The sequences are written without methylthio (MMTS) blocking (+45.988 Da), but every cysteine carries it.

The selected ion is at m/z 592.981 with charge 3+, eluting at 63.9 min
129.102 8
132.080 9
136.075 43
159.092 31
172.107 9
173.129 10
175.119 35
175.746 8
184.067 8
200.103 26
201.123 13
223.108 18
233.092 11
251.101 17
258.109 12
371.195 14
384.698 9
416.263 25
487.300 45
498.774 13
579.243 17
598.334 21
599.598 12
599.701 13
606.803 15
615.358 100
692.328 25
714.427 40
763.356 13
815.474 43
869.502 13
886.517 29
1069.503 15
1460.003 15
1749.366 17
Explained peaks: 175.119 is y1, 416.263 is y3, 487.300 is y4, 615.358 is y5, 714.427 is y6, 815.474 is y7, 886.517 is y8, 251.101 is b2, 579.243 is b5, 692.328 is b6, 763.356 is b7, 598.334 is y5-NH3, 233.092 is b2-H2O, 223.108 is a2, 172.107 is int. AQ-CO, 173.129 is int. TV-CO, 200.103 is int. AQ, 201.123 is int. TV, 258.109 is int. QE, 371.195 is int. QEI, 136.075 is Imm-Y
Peptide matches:
- YSAQEIAQATVQALQR: secure, 99%
Mods: none
Chemical formula: C76H125N23O26
Calculated mass: 1775.9166 Da
Protein: Fructose-bisphosphate aldolase (LOC103518844, A0A1S3DJC1)
Protein positions: 215-230
Observed mass: 1775.921 Da

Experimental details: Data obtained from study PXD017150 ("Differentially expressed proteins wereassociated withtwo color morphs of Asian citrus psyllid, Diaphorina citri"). Sample species: Diaphorina citri. Enzymatic digestion was performed using trypsin. The mass spectrometer used for acquisition was Q Exactive.